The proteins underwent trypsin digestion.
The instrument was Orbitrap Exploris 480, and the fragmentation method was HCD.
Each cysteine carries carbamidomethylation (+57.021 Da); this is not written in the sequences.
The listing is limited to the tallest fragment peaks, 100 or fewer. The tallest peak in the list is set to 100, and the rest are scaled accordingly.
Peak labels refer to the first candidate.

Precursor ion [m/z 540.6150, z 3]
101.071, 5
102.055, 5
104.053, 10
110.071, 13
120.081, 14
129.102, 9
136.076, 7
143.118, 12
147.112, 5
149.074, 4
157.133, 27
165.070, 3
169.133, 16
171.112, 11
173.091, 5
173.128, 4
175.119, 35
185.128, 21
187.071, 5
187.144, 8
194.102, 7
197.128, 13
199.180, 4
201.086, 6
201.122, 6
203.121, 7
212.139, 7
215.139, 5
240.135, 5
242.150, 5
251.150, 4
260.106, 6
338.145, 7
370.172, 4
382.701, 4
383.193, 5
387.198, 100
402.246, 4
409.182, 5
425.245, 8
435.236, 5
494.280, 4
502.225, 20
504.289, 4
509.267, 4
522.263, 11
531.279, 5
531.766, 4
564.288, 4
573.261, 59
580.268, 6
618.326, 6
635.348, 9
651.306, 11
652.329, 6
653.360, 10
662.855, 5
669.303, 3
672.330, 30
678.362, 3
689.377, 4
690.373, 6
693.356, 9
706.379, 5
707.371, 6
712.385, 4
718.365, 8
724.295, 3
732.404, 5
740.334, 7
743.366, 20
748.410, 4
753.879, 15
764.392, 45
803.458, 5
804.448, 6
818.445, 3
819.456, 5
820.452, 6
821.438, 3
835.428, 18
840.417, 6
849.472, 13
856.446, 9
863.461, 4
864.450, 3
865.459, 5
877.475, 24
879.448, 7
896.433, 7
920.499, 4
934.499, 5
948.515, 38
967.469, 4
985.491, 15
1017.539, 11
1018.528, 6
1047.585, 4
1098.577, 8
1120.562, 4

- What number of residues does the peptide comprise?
  The peptide has 15 residues.

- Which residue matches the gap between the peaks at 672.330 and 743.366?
  Delta = 71.036; match: alanine (A) (residue mass 71.037).

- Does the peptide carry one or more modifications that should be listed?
  No, nothing to report.

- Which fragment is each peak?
  y1 +R (175.119); y3 +PD (387.198); y3^2 (194.102); y4 +D (502.225); y5 +A (573.261); y6 +V (672.330); y7 +A (743.366); y8 +L (856.446); y9 +E (985.491); y10 +L (1098.577); y11^2 +H (618.326); y13^2 +AE (718.365); y14^2 +A (753.879); b2 +IA (185.128); b5 +AEH (522.263); b6 +L (635.348); b7 +E (764.392); b7^2 (382.701); b8 +L (877.475); b9 +A (948.515); b10 +V (1047.585); y3-NH3 (370.172); a2 (157.133); internal AV-CO (143.118); internal AV (171.112); internal AE-CO (173.091); internal AD (187.071); internal AE (201.086); internal AVA (242.150); internal HL (251.150); internal AEH (338.145); internal VADP (383.193); internal AAEH (409.182); imm(E) (102.055); imm(H) (110.071)

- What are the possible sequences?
  IAAEHLELAVADPDR - firm, 99%